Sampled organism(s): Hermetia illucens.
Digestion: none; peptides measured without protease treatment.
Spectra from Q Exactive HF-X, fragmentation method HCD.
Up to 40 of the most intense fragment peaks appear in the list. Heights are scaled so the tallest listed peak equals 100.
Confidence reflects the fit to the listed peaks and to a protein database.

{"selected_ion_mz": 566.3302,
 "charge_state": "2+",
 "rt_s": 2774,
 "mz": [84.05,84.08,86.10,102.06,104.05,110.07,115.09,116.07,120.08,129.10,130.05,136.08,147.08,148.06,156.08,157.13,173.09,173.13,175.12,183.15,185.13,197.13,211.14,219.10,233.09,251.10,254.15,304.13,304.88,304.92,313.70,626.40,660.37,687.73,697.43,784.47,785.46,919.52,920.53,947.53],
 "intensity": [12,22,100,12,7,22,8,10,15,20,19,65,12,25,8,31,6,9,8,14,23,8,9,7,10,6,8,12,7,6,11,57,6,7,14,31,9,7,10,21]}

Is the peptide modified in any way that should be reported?
No modifications to list.

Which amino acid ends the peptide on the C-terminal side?
The residue is arginine (R).

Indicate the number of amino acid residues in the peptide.
Number of residues: 11.

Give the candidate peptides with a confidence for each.
  LAYSAPVLAAR (confidence 99%)

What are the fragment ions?
86.10 imm L/I, 136.08 imm Y, 626.40 y6, 784.47 y8, 157.13 a2, 185.13 b2, 947.53 y9, 697.43 y7, 313.70 y6++, 233.09 int(YS-H2O), 197.13 int(PV), 175.12 y1, 251.10 int(YS)

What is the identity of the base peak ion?
mz=86.10; ion=imm L/I; description=the immonium ion of leucine or isoleucine